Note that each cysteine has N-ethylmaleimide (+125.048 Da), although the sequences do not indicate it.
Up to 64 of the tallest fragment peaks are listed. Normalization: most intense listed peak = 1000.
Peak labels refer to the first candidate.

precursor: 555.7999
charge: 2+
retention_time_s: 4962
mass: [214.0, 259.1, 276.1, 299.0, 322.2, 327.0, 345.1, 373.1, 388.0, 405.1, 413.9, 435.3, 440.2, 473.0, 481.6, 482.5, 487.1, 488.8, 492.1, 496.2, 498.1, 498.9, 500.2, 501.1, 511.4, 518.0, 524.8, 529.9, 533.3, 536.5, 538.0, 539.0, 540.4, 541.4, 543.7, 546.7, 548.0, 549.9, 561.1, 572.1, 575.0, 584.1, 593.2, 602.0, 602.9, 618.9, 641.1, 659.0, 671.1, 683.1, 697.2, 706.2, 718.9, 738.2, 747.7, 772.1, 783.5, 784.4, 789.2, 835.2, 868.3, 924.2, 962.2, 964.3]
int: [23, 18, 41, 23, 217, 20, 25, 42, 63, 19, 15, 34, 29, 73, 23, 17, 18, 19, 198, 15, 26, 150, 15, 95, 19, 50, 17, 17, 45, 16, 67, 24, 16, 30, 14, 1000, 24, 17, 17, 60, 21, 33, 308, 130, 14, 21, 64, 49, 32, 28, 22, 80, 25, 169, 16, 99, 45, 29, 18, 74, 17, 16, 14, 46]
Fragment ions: {"y2 +FR": 322.2, "y3 +I": 435.3, "y4 +G": 492.1, "y5 +T": 593.2, "y6 +I": 706.2, "y7 +E": 835.2, "b2 +QF": 276.1, "b4 +EI": 518.0, "b3-NH3": 388.0, "b4-NH3": 501.1, "b5-NH3": 602.0, "b6-NH3": 659.0, "b7-NH3": 772.1, "prec-H2O²⁺": 546.7, "b5-NH3 M+1": 602.9}
Proposed peptide: QFEITGIFR
Reliability: 99%
Elemental formula: C52H79N13O14
Theoretical neutral mass: 1109.5869 Da
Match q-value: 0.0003

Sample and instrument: The proteins had been digested by trypsin. Recorded with CID fragmentation (instrument: Orbitrap Fusion Lumos). The fragment scans are low resolution (about ±0.5 m/z).